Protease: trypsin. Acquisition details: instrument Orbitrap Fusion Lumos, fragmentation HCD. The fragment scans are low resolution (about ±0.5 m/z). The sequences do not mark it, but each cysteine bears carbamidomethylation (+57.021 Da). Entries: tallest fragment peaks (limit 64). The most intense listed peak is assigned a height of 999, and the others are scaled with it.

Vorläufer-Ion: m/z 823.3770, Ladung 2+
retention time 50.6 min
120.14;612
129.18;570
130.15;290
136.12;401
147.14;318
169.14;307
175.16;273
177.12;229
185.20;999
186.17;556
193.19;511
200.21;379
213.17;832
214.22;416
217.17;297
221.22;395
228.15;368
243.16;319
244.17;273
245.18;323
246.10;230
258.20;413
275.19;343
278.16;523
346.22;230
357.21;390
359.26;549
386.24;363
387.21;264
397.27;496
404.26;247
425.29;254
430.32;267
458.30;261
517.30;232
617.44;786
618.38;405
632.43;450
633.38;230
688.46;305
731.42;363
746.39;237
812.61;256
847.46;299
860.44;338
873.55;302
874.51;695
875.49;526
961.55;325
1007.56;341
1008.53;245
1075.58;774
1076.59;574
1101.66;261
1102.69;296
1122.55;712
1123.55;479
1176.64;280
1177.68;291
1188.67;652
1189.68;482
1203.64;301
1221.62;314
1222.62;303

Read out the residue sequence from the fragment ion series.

Charge 2+ and m/z 823.3770 put the neutral mass of the precursor at 1644.739 Da.

y fragments, read from the C-terminus, starting with one water and one proton (19.018):
y1 147.14: +128.12 = K/Q
y2 275.19: +128.05 = K/Q
y3 346.22: +71.03 = A
y ion 617.44: +271.22 = a gap that could be D + R
y ion 731.42: +113.98 = N
y ion 860.44: +129.02 = E
y ion 1007.56: +147.12 = F
y ion 1122.55: +114.99 = D
y ion 1221.62: +99.07 = V
Difference between MH+ and the last y ion: 424.13 = an unassigned stretch

The b-ion series, read from the N-terminus, with a start of 1.007 (one proton):
b2 221.22: +220.21 = a gap that could be G + Y
b3 278.16: +56.94 = G
b4 425.29: +147.13 = F

These steps get as far as (220.21 Da)GFVDFEN(271.22 Da)A(K/Q)(K/Q), leaving the gaps open.

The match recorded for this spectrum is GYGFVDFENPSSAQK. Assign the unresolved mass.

220.21 = GY (calculated 220.085)
271.22 = PSS (calculated 271.117)
Peptide mass: 1644.742 Da (calculated).

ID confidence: 99%
Assignments:
y6+	617.44
y10+	1122.55
immonium F	120.14
y1-H2O+	129.18
b3+	278.16
a2+	193.19
y10+ M+1	1123.55
y6+ M+1	618.38
immonium Y	136.12
b2+	221.22
y7+	731.42
y2+	275.19
y9+	1007.56
y8+	860.44
y1+	147.14
y11+	1221.62
y11+ M+1	1222.62
b4+	425.29
y9+ M+1	1008.53
y3+	346.22